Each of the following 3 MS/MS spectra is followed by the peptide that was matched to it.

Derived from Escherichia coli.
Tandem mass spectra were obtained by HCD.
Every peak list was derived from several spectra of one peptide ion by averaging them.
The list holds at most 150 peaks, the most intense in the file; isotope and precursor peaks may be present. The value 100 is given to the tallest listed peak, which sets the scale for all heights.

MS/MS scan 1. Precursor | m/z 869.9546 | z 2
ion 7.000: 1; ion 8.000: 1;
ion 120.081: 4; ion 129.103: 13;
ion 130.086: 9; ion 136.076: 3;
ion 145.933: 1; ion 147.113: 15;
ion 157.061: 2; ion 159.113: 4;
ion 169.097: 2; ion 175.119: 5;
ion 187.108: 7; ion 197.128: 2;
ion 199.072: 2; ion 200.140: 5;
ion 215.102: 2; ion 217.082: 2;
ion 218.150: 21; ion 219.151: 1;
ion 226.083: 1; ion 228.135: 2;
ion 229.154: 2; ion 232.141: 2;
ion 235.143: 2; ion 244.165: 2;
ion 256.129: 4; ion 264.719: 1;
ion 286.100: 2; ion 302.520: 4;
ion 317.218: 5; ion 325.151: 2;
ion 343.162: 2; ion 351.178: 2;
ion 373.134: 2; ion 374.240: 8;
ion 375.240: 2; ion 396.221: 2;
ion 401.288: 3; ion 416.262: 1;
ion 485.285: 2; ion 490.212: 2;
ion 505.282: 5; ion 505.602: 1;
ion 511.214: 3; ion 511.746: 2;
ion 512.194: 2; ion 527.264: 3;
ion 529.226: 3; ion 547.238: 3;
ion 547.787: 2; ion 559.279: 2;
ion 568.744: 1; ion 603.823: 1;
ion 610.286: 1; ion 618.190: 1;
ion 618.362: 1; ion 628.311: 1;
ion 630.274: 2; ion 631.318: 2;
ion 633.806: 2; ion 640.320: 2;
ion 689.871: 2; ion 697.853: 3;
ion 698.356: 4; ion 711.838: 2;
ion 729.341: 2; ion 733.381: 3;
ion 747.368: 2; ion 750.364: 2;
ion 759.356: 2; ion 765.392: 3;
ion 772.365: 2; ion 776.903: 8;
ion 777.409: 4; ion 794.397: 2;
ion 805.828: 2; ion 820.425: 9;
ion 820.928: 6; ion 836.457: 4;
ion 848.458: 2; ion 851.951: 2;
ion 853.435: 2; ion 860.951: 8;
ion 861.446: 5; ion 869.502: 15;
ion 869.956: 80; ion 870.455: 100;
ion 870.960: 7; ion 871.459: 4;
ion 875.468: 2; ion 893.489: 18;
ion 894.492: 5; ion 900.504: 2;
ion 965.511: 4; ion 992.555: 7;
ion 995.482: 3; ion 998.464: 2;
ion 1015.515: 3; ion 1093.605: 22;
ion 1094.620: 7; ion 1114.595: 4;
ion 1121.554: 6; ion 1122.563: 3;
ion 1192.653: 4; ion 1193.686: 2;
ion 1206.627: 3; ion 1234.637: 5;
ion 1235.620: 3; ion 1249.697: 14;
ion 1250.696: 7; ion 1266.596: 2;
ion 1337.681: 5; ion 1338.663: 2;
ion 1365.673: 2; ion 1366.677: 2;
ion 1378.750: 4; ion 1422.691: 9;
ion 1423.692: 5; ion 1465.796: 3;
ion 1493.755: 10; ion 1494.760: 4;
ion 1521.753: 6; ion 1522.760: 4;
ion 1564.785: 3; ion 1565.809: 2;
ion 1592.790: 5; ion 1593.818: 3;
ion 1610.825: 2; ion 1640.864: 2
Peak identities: 147.113 = y1, 218.150 = y2, 317.218 = y3, 374.240 = y4, 505.282 = y5, 618.362 = y6, 1378.750 = y14, 689.871 = y14^2, 1465.796 = y15, 733.381 = y15^2, 776.903 = y16^2, 820.425 = y17^2, 187.108 = b2, 512.194 = b5, 1121.554 = b12, 1234.637 = b13, 1365.673 = b14, 1422.691 = b15, 1521.753 = b16, 1592.790 = b17, 129.103 = y1-H2O, 130.086 = y1-NH3, 200.140 = y2-H2O, 169.097 = b2-H2O, 256.129 = b3-H2O, 343.162 = b4-H2O, 159.113 = a2, 1206.627 = a13, 1337.681 = a14, 1493.755 = a16, 1564.785 = a17, 860.951 = p-H2O^2, 869.956 = p^2, 228.135 = internal GVA, 219.151 = y2 iso1, 375.240 = y4 iso1, 777.409 = y16^2 iso1, 820.928 = y17^2 iso1, 861.446 = p-H2O^2 iso1, 870.455 = p^2 iso1, 870.960 = p^2 iso2, 871.459 = p^2 iso3, 1122.563 = b12 iso1, 1235.620 = b13 iso1, 1338.663 = a14 iso1, 1366.677 = b14 iso1, 1423.692 = b15 iso1, 1494.760 = a16 iso1, 1522.760 = b16 iso1, 1565.809 = a17 iso1, 1593.818 = b17 iso1
Call: VSSSEGVTVGPVLMGVAK, carrying a sodium ion in place of a proton (+21.982 Da) at an undetermined site
P(correct): 0.99
Species: Escherichia coli

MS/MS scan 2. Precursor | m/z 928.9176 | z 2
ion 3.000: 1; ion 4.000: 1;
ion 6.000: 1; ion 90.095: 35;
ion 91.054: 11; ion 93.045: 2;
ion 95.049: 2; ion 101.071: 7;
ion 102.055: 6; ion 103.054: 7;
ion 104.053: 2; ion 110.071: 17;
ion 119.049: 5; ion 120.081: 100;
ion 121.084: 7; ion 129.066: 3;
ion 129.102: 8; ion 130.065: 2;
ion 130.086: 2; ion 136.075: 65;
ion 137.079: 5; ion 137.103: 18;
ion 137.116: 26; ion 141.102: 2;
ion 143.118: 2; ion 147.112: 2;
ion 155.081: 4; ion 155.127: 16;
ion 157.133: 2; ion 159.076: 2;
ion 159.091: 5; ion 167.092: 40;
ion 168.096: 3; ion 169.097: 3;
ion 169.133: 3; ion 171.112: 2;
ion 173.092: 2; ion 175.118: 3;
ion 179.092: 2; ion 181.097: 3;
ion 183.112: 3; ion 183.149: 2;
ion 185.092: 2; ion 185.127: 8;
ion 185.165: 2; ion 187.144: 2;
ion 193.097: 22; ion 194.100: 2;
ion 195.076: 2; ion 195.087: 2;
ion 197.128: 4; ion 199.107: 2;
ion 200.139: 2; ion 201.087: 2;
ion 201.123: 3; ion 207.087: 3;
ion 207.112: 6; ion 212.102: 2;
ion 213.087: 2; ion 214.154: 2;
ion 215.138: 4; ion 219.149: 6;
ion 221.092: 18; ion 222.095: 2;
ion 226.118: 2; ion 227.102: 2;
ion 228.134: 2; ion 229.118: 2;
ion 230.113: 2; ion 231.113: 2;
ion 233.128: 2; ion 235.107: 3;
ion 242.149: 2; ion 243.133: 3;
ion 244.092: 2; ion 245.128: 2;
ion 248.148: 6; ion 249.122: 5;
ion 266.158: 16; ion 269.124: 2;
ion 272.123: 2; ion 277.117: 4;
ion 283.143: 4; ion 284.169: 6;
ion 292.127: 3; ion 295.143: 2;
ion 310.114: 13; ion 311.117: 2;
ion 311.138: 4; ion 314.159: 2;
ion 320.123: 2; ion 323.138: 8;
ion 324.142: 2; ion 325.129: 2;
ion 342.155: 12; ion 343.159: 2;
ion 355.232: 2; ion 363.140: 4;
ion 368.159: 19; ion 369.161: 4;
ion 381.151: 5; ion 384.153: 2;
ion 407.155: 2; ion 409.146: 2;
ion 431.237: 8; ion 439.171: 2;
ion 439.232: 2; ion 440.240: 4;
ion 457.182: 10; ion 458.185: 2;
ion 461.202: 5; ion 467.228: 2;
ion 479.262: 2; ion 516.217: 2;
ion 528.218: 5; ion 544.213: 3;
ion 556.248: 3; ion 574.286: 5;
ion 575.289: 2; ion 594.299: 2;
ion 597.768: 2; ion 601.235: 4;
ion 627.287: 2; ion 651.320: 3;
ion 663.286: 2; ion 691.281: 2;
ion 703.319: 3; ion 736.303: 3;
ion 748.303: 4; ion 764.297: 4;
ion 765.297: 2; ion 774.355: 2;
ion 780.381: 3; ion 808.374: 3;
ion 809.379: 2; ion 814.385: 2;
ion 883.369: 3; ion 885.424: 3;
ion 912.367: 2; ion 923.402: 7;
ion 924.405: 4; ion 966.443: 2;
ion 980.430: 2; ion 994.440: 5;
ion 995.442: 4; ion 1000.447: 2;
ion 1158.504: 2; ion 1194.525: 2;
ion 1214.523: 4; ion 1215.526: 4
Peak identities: 147.112 = y1, 221.092 = b2, 368.159 = b3, 467.228 = b4, 808.374 = b6, 923.402 = b7, 994.440 = b8, 1214.523 = b10, 129.102 = y1-H2O, 130.086 = y1-NH3, 193.097 = a2, 439.232 = a4, 780.381 = a6, 966.443 = a8, 292.127 = internal AYG, 381.151 = internal H[+57.0215]DA, 384.153 = internal YGY, 407.155 = internal DAYG, 457.182 = internal FH[+57.0215]D, 528.218 = internal FH[+57.0215]DA, 544.213 = internal H[+57.0215]DAY, 556.248 = internal VFH[+57.0215]D, 110.071 = Imm-H, 120.081 = Imm-F, 136.075 = Imm-Y, 121.084 = Imm-F iso1, 137.079 = Imm-Y iso1, 194.100 = a2 iso1, 222.095 = b2 iso1, 369.161 = b3 iso1, 458.185 = internal FH[+57.0215]D iso1, 809.379 = b6 iso1, 924.405 = b7 iso1, 995.442 = b8 iso1, 1215.526 = b10 iso1
Call: GYFVFH[+57.0215]DAYGYFE[+57.0215]K
P(correct): 0.95
Elemental formula: C91H113N19O24
Species: Escherichia coli

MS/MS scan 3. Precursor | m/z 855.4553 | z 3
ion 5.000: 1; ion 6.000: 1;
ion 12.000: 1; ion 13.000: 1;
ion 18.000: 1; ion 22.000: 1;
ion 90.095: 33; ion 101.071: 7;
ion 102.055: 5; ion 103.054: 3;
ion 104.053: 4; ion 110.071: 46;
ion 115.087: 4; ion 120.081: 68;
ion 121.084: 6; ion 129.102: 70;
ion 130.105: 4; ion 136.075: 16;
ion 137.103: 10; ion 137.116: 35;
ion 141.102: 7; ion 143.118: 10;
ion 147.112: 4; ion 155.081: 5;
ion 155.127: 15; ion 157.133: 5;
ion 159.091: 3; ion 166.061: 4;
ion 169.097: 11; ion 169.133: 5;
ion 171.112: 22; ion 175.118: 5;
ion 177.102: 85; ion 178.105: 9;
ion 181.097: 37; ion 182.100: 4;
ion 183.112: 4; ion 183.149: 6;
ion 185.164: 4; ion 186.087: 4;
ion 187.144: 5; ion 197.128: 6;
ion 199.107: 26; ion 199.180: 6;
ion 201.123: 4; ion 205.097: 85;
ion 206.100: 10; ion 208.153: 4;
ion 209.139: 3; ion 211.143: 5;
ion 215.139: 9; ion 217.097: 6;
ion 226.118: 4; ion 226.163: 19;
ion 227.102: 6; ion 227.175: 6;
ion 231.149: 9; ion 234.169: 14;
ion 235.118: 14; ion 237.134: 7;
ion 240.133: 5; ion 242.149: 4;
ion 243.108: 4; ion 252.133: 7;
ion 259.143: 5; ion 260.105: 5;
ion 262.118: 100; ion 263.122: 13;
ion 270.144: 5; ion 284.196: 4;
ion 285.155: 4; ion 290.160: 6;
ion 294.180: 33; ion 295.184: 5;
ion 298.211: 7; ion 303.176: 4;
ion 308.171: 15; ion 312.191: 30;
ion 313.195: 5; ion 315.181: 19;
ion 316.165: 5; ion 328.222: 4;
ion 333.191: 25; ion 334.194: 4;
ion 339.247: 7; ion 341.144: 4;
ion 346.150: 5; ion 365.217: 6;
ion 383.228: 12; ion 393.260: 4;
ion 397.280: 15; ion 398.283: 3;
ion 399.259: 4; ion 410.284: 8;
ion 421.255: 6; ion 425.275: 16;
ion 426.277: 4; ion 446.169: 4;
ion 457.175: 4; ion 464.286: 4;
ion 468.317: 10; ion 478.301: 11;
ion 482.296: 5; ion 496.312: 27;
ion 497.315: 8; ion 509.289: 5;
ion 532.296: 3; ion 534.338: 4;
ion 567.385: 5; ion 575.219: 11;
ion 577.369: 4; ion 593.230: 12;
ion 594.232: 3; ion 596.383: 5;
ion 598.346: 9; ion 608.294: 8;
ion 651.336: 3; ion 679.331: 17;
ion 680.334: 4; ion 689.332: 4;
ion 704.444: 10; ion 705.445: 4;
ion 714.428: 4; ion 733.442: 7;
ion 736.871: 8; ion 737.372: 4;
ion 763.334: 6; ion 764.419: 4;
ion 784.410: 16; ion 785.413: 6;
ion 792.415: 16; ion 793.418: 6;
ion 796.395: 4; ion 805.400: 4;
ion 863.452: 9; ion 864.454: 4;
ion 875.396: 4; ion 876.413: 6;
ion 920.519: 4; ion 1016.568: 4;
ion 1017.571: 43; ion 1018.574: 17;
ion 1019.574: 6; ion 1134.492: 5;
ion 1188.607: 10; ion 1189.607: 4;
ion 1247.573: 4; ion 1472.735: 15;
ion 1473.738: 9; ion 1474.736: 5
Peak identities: 155.127 = y1, 226.163 = y2, 339.247 = y3, 410.284 = y4, 598.346 = y6, 784.410 = y8, 920.519 = y9, 1017.571 = y10, 509.289 = y10^2, 1472.735 = y14, 736.871 = y14^2, 805.400 = y15^2, 205.097 = b2, 262.118 = b3, 137.116 = y1-H2O, 208.153 = y2-H2O, 209.139 = y2-NH3, 393.260 = y4-NH3, 796.395 = y15-H2O^2, 177.102 = a2, 260.105 = internal GMA, 284.196 = internal IAV, 294.180 = internal PTL-H2O, 298.211 = internal LIA, 308.171 = internal AVH, 312.191 = internal PTL, 316.165 = internal MAI, 328.222 = internal TLI, 341.144 = internal PEN, 397.280 = internal LIAV, 399.259 = internal TLIA, 421.255 = internal IAVH, 425.275 = internal PTLI, 496.312 = internal PTLIA, 608.294 = internal PK[+8.0142]GEGM, 689.332 = internal PENDPK[+8.0142], 102.055 = Imm-E, 104.053 = Imm-M, 110.071 = Imm-H, 120.081 = Imm-F, 121.084 = Imm-F iso1, 178.105 = a2 iso1, 206.100 = b2 iso1, 263.122 = b3 iso1, 295.184 = internal PTL-H2O iso1, 313.195 = internal PTL iso1, 398.283 = internal LIAV iso1, 426.277 = internal PTLI iso1, 497.315 = internal PTLIA iso1, 737.372 = y14^2 iso1, 785.413 = y8 iso1, 1018.574 = y10 iso1, 1019.574 = y10 iso2, 1473.738 = y14 iso1, 1474.736 = y14 iso2
Call: GFGVPTLIAVHPENDPK[+8.0142]GEGMAIAK[+8.0142]
P(correct): 0.90
Elemental formula: C102[13C]12H182N26[15N]4O34S
Species: Escherichia coli